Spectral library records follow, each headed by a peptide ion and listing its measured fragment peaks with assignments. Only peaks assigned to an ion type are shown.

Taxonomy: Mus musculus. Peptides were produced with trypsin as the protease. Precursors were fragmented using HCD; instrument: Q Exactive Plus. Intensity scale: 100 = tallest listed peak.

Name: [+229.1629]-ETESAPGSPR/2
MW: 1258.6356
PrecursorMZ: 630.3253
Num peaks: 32
112.087 13 imm. R-NH3
155.081 16 internal PG
157.109 9 y1-H2O
158.092 22 y1-NH3
175.119 75 y1
185.092 8 internal SP
230.170 100 whole tag
242.113 17 internal PGS
255.145 83 y2-NH3
272.172 25 y2
331.218 25 a1
342.178 8 y3-NH3
359.213 42 b1
460.260 14 b2
496.250 19 y5-NH3
513.278 24 y5
561.310 7 a3
584.313 12 y6
589.303 34 b3
621.320 37 precursor-H2O^2
648.340 7 a4
658.323 7 b4-H2O
671.348 25 y7
676.334 48 b4
719.376 19 a5
729.364 12 b5-H2O
747.372 63 b5
800.387 7 y8
901.439 41 b7
960.481 9 a8
970.463 8 b8-H2O
988.477 19 b8
Confidence in the match: very strong, 99%

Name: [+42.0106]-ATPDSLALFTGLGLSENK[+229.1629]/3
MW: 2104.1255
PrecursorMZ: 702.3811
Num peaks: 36
102.055 9 imm. E
120.081 67 imm. F
215.102 14 b2
228.134 12 internal GLG
230.170 94 whole tag
254.149 8 internal SLA-H2O
258.144 6 internal GLS
272.160 12 internal SLA
282.108 39 internal PDS-H2O
294.144 7 b3-H2O
300.118 43 internal PDS
329.182 5 internal TGLG
376.275 87 y1
409.171 7 b4-H2O
413.201 12 internal PDSL
473.291 16 y2-NH3
484.239 25 internal PDSLA
490.317 98 y2
496.202 17 b5-H2O
597.323 21 internal PDSLAL
601.349 9 y3-H2O
602.334 5 y3-NH3
609.285 14 b6-H2O
619.359 44 y3
680.321 27 b7-H2O
688.380 10 y4-H2O
689.368 6 y4-NH3
698.327 6 b7
706.391 100 y4
793.406 8 b8-H2O
819.474 19 y5
858.487 6 y6-H2O
859.476 6 y6-NH3
876.495 42 y6
1046.598 11 y8
1147.642 9 y9
Confidence in the match: very strong, 99%

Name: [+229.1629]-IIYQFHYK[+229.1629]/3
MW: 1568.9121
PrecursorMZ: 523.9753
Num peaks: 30
101.071 9 imm. Q
110.071 100 imm. H
120.081 43 imm. F
136.075 35 imm. Y
230.169 59 whole tag
257.139 5 internal FH-CO
273.133 6 internal HY-CO
285.133 6 internal FH
292.128 3 internal YQ
301.128 5 internal HY
315.258 10 a1
338.701 19 y3^2
343.253 31 b1
359.248 2 y1-NH3
376.274 55 y1
412.240 1 y4^2
428.343 3 a2
456.337 49 b2
516.295 3 b6^2
539.337 66 y2
557.794 2 y6^2
591.405 4 a3
619.399 32 b3
676.395 17 y3
719.463 7 a4
747.458 32 b4
823.463 4 y4
866.527 6 a5
877.498 2 b5-NH3
894.521 13 b5
Confidence in the match: very strong, 99%

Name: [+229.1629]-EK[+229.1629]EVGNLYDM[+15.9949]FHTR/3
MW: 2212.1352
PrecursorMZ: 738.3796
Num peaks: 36
110.071 26 imm. H
112.087 2 imm. R-NH3
120.081 7 imm. F
136.075 8 imm. Y
158.092 3 y1-NH3
175.118 23 y1
230.169 30 whole tag
259.139 4 y2-NH3
276.165 6 y2
331.216 4 a1
358.737 4 b2^2
359.211 6 b1
396.197 4 y3-NH3
413.223 4 y3
423.258 24 b3^2
472.792 8 b4^2
501.303 6 b5^2
558.324 29 b6^2
560.290 4 y4
614.866 12 b7^2
643.328 21 y5-CH4SO
696.400 3 b8^2
696.899 4 b8^2 13C
707.325 3 y5
717.048 46 precursor-CH4SO^3
717.383 100 precursor-CH4SO^3 13C
732.709 2 precursor-NH3^3
745.398 3 b9-NH3^2
753.910 19 b9^2
754.411 20 b9^2 13C
758.352 5 y6-CH4SO
921.416 5 y7-CH4SO
1034.497 2 y8-CH4SO
1115.638 2 b6
1205.565 4 y10-CH4SO
1304.635 2 y11-CH4SO
Confidence in the match: very strong, 99%